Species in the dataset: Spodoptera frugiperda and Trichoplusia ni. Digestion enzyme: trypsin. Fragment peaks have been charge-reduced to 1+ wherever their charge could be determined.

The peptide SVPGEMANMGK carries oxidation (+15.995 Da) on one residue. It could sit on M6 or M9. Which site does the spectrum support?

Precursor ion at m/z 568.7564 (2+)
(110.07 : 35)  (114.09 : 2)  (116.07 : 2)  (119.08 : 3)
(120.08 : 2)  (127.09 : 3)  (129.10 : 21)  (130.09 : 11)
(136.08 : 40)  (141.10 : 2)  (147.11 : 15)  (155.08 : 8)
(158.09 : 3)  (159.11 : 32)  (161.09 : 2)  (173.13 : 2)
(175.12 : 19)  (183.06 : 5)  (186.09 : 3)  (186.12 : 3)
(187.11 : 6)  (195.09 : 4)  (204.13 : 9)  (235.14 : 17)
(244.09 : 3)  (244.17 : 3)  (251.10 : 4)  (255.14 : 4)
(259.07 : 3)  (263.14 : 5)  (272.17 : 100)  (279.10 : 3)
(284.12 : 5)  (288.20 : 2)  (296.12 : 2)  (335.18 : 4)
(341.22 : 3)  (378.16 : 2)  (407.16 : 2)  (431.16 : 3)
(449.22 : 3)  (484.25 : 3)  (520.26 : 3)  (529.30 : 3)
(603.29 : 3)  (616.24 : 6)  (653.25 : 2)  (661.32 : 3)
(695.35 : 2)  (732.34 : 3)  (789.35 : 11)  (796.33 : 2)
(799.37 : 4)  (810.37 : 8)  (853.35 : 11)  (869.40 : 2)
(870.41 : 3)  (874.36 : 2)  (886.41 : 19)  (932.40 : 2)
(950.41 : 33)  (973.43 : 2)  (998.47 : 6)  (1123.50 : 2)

The answer is M6, corresponding to SVPGEM[Oxidation]ANMGK. Ion(s) y3+ at 335.18, y4+ at 449.22 and y5+ at 520.26: match for M6, no match for M9.

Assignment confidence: high, 99%
Ion assignments:
ion	m/z
y9+	950.41
a2+	159.11
y1-H2O+	129.10
y9-CH4SO+	886.41
y1+	147.11
y1-NH3+	130.09
y8-CH4SO+	789.35
y8+	853.35
y2+	204.13
b2+	187.11
internal PGEM[Oxidation]AN	616.24
internal PGE	284.12
y3+	335.18
y7-CH4SO+	732.34
y6-CH4SO+	603.29
y5+	520.26
y2-H2O+	186.12
y4+	449.22
internal PGEM[Oxidation]	431.16
y7+	796.33
y9-H2O+	932.40